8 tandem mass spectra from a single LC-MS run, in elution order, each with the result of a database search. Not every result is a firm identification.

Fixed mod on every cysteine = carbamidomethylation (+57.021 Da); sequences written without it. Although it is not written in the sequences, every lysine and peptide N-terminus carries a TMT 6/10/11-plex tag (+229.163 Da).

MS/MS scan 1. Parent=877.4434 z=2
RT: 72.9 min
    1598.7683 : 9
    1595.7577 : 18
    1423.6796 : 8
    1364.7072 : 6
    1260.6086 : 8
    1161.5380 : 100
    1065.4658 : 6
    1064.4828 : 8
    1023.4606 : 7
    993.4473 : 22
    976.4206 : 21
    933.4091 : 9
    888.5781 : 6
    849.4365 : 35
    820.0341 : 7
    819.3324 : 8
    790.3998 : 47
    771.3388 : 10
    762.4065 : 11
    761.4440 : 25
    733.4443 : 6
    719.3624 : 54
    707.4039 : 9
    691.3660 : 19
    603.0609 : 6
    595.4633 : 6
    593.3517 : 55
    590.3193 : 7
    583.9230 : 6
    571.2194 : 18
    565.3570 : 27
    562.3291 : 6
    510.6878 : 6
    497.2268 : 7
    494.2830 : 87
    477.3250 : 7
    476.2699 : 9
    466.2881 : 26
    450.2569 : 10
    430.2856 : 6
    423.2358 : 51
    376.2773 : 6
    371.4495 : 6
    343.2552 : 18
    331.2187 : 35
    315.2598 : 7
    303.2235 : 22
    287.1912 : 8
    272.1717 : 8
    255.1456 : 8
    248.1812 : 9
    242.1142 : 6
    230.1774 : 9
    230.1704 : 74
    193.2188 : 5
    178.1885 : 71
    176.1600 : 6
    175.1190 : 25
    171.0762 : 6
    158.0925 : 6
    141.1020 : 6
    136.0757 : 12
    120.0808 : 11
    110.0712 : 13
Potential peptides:
1. TYVPAPPCTDFTR (near certain, 99%)
Peak labels: 120.08: F immonium; 136.08: Y immonium; 158.09: y1-NH3; 175.12: y1; 230.17: whole tag; 303.22: a1; 331.22: b1; 423.24: y3; 466.29: a2; 476.27: b2-H2O; 494.28: b2; 497.23: y8++; 565.36: a3; 571.22: PPCTD internal; 593.35: b3; 733.44: a5; 761.44: b5; 976.42: y8-NH3; 993.45: y8; 1064.48: y9; 1161.54: y10; 1260.61: y11; 1423.68: y12

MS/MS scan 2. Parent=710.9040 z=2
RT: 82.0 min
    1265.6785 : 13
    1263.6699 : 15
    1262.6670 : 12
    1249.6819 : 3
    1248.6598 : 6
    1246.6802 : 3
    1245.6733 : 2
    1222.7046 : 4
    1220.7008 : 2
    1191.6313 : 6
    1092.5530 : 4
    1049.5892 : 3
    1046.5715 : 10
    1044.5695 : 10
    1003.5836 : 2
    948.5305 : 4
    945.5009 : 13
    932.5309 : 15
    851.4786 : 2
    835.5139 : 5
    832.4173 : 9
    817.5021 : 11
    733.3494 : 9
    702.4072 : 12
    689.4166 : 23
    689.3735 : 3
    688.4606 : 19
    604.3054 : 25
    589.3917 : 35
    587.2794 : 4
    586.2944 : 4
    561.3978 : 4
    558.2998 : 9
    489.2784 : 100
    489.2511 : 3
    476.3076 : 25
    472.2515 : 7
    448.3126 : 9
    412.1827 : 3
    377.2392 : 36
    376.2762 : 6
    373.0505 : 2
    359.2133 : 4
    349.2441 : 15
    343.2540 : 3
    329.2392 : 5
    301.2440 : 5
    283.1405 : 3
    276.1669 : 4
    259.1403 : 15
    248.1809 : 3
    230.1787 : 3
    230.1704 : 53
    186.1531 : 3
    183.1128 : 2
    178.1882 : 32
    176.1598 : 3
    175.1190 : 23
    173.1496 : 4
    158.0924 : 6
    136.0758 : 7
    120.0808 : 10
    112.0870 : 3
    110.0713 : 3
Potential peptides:
1. FVLVEN(+0.98)GGVTR (near certain, 99%)
Peak labels: 112.09: R-NH3 immonium; 120.08: F immonium; 158.09: y1-NH3; 175.12: y1; 230.17: whole tag; 259.14: y2-NH3; 276.17: y2; 349.24: a1; 377.24: b1; 448.31: a2; 472.25: y5-NH3; 476.31: b2; 489.28: y5; 561.40: a3; 586.29: y6-H2O; 587.28: y6-NH3; 589.39: b3; 604.31: y6; 688.46: b4; 733.35: y7; 817.50: b5; 832.42: y8; 932.53: b6; 945.50: y9; 1044.57: y10; 1046.57: b8; 1246.68: b10

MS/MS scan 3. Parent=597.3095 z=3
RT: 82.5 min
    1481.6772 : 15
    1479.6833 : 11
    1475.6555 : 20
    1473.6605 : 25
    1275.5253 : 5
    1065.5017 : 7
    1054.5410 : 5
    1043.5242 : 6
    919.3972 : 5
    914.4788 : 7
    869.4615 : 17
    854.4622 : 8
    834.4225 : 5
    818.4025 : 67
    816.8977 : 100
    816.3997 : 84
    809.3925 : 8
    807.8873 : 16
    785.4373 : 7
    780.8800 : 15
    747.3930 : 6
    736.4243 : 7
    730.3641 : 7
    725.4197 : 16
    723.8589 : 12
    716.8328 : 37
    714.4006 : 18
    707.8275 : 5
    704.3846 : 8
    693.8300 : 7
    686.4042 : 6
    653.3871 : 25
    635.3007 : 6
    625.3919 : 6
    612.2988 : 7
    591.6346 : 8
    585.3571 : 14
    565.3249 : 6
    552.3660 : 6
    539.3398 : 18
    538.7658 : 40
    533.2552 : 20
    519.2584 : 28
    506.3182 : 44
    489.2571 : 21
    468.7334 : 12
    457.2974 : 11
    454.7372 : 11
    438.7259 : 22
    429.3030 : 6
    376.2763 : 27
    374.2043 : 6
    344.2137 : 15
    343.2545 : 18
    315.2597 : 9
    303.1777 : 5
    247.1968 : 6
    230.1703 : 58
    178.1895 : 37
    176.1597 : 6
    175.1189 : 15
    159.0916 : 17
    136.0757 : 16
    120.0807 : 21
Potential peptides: none found

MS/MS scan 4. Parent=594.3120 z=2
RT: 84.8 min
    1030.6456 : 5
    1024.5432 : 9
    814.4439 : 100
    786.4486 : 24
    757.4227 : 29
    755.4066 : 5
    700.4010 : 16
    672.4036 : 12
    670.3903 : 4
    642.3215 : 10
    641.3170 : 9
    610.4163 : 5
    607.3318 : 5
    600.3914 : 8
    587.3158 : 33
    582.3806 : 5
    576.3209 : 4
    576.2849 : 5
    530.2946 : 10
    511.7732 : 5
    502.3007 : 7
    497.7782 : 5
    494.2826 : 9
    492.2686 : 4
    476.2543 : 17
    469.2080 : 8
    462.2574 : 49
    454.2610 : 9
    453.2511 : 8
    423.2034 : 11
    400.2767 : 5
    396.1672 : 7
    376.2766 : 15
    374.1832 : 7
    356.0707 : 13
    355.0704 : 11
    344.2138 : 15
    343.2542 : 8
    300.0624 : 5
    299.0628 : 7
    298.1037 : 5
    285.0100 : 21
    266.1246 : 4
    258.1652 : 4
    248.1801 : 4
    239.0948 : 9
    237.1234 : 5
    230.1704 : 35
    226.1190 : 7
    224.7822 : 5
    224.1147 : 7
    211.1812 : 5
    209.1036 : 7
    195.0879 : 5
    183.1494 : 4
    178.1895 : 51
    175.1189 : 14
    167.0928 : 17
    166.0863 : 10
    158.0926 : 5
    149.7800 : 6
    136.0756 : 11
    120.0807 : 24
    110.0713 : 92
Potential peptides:
1. NWGLGGHAF (near certain, 99%)
Peak labels: 110.07: H immonium; 120.08: F immonium; 166.09: y1; 167.09: GH-CO internal; 195.09: GH internal; 209.10: HA internal; 230.17: whole tag; 237.12: y2; 266.12: GHA internal; 344.21: b1; 374.18: y3; 476.25: b7++; 502.30: a2; 511.77: b8++; 530.29: b2; 587.32: b3; 672.40: a4; 700.40: b4; 757.42: b5; 786.45: a6; 814.44: b6

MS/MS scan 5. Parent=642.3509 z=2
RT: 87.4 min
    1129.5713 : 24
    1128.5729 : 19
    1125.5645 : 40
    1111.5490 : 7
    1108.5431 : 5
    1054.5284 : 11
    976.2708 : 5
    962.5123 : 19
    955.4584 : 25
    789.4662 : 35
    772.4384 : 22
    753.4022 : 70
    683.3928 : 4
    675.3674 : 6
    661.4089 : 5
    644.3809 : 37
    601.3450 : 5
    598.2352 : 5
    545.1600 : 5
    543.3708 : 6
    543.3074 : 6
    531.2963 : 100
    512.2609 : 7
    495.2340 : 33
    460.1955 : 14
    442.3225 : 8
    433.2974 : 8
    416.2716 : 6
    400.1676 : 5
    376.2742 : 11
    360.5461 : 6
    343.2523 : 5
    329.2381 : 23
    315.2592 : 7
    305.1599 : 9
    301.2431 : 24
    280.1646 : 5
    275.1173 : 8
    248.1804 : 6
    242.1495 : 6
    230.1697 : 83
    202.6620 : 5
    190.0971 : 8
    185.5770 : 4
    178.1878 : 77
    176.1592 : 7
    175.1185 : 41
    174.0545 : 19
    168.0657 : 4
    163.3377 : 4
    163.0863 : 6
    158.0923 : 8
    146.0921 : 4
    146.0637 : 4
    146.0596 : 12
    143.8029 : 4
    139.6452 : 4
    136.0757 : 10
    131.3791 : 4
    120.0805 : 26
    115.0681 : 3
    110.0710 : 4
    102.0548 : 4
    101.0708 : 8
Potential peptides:
1. VSDIQW(+3.99)FR (very likely, 90%)
Peak labels: 101.07: Q immonium; 120.08: F immonium; 158.09: y1-NH3; 175.12: y1; 230.17: whole tag; 242.15: IQ internal; 301.24: a1; 305.16: y2-NH3; 329.24: b1; 416.27: b2; 495.23: y3-NH3; 512.26: y3; 531.30: b3; 644.38: b4; 753.40: y5; 772.44: b5; 955.46: y7; 962.51: b6

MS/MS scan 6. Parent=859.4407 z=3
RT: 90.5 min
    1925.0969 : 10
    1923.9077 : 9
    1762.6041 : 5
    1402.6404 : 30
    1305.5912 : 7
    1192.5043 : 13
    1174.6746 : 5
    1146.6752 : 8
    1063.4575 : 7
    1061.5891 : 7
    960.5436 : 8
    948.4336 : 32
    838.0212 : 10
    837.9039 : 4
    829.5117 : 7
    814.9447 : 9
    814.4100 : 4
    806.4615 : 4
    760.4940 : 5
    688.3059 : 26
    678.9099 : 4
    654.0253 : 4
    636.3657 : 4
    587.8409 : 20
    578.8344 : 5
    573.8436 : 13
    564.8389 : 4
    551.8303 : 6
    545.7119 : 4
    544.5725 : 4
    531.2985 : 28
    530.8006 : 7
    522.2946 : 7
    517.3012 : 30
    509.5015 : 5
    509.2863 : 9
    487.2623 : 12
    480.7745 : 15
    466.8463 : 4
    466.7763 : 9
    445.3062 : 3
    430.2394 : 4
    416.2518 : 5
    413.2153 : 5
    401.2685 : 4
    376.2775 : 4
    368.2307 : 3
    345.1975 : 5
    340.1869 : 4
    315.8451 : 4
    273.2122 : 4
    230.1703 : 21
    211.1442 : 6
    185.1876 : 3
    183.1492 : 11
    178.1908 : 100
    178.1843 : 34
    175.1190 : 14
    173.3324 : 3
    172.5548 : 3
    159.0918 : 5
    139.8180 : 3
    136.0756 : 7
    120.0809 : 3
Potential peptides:
1. DKEETLPLEDGWW(+31.99)GPGTR (likely, 75%)
2. DKEETLPLEDGW(+31.99)WGPGTR (long shot, 10%)
Peak labels for the leading candidate: 159.09: W immonium; 175.12: y1; 183.15: LP-CO internal; 211.14: LP internal; 230.17: whole tag; 340.19: PLE internal; 345.20: b1; 413.22: y4-NH3; 416.25: b3++; 430.24: y4; 480.77: b4++; 487.26: y5; 522.29: b5-H2O++; 531.30: b5++; 578.83: b6-H2O++; 587.84: b6++; 636.37: b7++; 688.31: y6-NH3; 814.94: b10++; 948.43: y8; 960.54: b4; 1061.59: b5; 1063.46: y9; 1146.68: a6; 1174.67: b6; 1192.50: y10; 1305.59: y11; 1402.64: y12

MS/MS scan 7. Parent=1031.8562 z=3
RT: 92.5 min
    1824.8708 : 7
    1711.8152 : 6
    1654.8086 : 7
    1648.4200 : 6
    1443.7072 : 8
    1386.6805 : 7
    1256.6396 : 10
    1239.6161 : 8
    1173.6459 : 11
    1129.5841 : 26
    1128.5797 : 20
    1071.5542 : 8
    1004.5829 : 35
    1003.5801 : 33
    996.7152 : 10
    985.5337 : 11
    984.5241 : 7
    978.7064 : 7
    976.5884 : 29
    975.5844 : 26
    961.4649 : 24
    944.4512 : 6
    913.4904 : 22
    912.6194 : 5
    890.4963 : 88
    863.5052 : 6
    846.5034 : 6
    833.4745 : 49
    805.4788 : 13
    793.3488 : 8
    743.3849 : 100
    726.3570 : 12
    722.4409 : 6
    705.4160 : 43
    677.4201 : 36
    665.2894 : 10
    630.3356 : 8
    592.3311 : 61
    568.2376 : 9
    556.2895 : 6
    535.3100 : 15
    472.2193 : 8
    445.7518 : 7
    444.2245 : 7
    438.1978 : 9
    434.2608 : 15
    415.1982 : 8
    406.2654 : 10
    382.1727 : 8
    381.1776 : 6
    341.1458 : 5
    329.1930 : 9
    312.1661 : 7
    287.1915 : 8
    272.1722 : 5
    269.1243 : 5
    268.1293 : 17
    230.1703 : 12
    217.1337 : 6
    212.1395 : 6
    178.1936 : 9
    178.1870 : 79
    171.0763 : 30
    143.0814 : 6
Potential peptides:
1. GFTGLQGLP(+15.99)GPP(+15.99)GPNGEQGSAGIP(+15.99)GPFGPR (likely, 65%)
Peak labels: 143.08: P(+15.99)G-CO internal; 171.08: P(+15.99)G internal; 230.17: whole tag; 268.13: P(+15.99)GP internal; 269.12: GPN internal; 272.17: y2; 287.19: b1; 312.17: y3-NH3; 329.19: y3; 381.18: P(+15.99)GPP(+15.99) internal; 382.17: P(+15.99)GPN internal; 406.27: a2; 415.20: P(+15.99)GPF internal; 434.26: b2; 438.20: P(+15.99)GPP(+15.99)G internal; 472.22: P(+15.99)GPFG internal; 535.31: b3; 556.29: y5-NH3; 568.24: P(+15.99)GPNGE internal; 592.33: b4; 630.34: y6; 677.42: a5; 705.42: b5; 726.36: y7-NH3; 743.38: y7; 805.48: a6; 833.47: b6; 890.50: b7; 913.49: y9; 975.58: a8; 976.59: a8 M+1; 984.52: y10; 1003.58: b8; 1004.58: b8 M+1; 1071.55: y11; 1128.58: y12; 1129.58: y12 M+1; 1173.65: b10; 1239.62: y13-NH3; 1256.64: y13

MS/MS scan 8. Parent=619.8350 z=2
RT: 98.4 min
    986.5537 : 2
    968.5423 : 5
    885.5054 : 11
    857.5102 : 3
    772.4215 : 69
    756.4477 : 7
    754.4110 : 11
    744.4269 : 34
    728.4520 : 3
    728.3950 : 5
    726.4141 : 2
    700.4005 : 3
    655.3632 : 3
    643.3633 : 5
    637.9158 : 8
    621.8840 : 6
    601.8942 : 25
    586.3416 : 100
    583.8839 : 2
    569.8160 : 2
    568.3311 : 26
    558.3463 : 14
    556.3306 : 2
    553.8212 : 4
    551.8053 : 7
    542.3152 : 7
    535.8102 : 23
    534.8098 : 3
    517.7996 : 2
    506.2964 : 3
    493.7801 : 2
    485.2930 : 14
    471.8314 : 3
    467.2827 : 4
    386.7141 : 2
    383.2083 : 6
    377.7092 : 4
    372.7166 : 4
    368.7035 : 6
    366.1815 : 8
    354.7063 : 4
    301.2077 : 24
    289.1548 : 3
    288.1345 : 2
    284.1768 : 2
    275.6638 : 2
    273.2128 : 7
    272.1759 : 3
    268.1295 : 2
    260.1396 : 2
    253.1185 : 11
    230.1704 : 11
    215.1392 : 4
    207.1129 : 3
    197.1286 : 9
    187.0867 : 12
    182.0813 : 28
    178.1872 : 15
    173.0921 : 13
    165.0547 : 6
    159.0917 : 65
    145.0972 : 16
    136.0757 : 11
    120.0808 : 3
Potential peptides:
1. APSTWLTAY (near certain, 99%)
Peak labels: 136.08: Y immonium; 145.10: TA-CO internal; 159.09: W immonium; 173.09: TA internal; 182.08: y1; 197.13: LT-H2O internal; 215.14: LT internal; 230.17: whole tag; 253.12: y2; 260.14: TW-CO internal; 273.21: a1; 288.13: TW internal; 301.21: b1; 467.28: b3-H2O; 485.29: b3; 558.35: a4; 568.33: b4-H2O; 586.34: b4; 744.43: a5; 754.41: b5-H2O; 772.42: b5; 857.51: a6; 885.51: b6; 968.54: b7-H2O; 986.55: b7

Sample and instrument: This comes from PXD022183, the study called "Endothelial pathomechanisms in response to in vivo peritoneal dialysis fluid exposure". The sample was obtained from Homo sapiens. The study examines how exposure to conventional glucose-based peritoneal dialysis fluid changes the proteome of peritoneal vascular endothelium. Omental arterioles were micro-dissected from biopsies of children on peritoneal dialysis and of age-matched controls with normal renal function, then compared by TMT multiplexed proteomics; a parallel in vitro endothelial cell model tested dialysis fluid with and without alanyl-glutamine. The proteins had been digested by trypsin. Instrument: Q Exactive, HCD.